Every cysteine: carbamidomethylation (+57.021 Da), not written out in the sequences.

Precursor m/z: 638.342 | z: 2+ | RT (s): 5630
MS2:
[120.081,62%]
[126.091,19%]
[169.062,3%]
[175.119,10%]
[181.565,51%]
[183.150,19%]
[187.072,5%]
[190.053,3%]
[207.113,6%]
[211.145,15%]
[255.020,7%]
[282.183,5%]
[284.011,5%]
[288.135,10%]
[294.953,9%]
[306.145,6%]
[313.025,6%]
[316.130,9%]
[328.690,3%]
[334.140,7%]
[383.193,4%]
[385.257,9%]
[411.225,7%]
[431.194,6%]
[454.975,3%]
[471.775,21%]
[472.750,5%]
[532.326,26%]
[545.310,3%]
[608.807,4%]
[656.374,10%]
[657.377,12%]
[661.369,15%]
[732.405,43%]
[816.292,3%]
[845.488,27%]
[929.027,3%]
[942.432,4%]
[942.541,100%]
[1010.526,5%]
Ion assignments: 175.119 (y1), 385.257 (y3), 532.326 (y4), 661.369 (y5), 732.405 (y6), 845.488 (y7), 942.541 (y8), 471.775 (y8(2+)), 545.310 (y9(2+)), 187.072 (b2), 334.140 (b3), 431.194 (b4), 169.062 (b2-18), 316.130 (b3-18), 306.145 (a3), 183.150 (int(PL-28)), 211.145 (int(PL)), 282.183 (int(PLA)), 411.225 (int(PLAE)), 120.081 (immonium F)
Matches:
  (ac)-GSFPLAEFPLR, secure
PTMs: acetylation on the N-terminus; Theoretical neutral mass: 1274.6659 Da; Bond coverage: 8 of 10; Neutral mass: 1274.669 Da; Residues whose order the peaks leave open: G1-S2, P9-L10

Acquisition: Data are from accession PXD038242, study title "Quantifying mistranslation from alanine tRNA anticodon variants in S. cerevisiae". The sample was obtained from Saccharomyces cerevisiae. The digestion used trypsin. Fragmentation by HCD; spectra measured on Orbitrap Eclipse.